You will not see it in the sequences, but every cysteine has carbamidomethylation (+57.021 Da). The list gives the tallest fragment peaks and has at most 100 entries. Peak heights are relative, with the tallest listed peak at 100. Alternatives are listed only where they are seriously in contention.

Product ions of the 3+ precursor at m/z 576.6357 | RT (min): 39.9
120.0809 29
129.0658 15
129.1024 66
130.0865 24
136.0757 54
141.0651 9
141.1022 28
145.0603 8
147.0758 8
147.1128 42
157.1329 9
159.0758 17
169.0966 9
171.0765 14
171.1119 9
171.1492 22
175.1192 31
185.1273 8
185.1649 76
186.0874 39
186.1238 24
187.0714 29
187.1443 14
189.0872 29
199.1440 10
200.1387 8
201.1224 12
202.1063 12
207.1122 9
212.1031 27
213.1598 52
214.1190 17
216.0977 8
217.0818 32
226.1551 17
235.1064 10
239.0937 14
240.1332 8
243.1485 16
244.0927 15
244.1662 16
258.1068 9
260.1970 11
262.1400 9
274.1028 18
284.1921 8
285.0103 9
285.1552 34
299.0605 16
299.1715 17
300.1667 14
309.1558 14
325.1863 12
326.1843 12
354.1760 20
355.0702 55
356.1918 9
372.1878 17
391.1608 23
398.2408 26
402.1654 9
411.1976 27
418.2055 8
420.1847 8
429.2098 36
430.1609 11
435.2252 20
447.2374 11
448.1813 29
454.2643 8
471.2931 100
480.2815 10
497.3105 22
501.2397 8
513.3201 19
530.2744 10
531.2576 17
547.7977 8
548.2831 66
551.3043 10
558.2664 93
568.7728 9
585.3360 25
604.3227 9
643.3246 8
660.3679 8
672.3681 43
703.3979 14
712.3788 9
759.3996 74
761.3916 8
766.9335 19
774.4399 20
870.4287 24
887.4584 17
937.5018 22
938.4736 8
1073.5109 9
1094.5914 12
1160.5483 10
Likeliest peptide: VLANVASGEQSSNPNIK (confidence 0.99)
Modified residues: none
Formula: C72H122N22O27
Calculated monoisotopic mass: 1726.8850 Da
Share of listed intensity explained: 37%
Backbone bonds with an ion: 11 of 16
Protein match: ATP-dependent Clp protease ATP-binding subunit clpA homolog (clpC, D1J7B8)
Residues: 152-168
Neutral mass: 1726.885 Da
Explained peaks: 129.1024 = y(1)-H2O, 130.0865 = y(1)-NH3, 147.1128 = y(1), 185.1649 = a(2), 213.1598 = b(2), 216.0977 = internal-ASG, 260.1970 = y(2), 274.1028 = internal-SGE, 285.1552 = internal-ANV, 299.1715 = internal-LAN, 325.1863 = internal-PNI, 356.1918 = internal-ANVA, 372.1878 = internal-NVAS, 398.2408 = b(4), 402.1654 = internal-SGEQ, 435.2252 = y(8)-H2O^2, 454.2643 = y(4)-NH3, 471.2931 = y(4), 480.2815 = b(5)-NH3, 497.3105 = b(5), 585.3360 = y(5), 672.3681 = y(6), 759.3996 = y(7), 870.4287 = y(8)-NH3, 887.4584 = y(8), 1160.5483 = y(11)

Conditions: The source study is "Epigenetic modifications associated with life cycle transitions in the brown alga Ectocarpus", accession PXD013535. Sample from Ectocarpus siliculosus. Peptides were produced with trypsin as the protease. Fragment spectra were generated by HCD and measured on Q Exactive HF-X.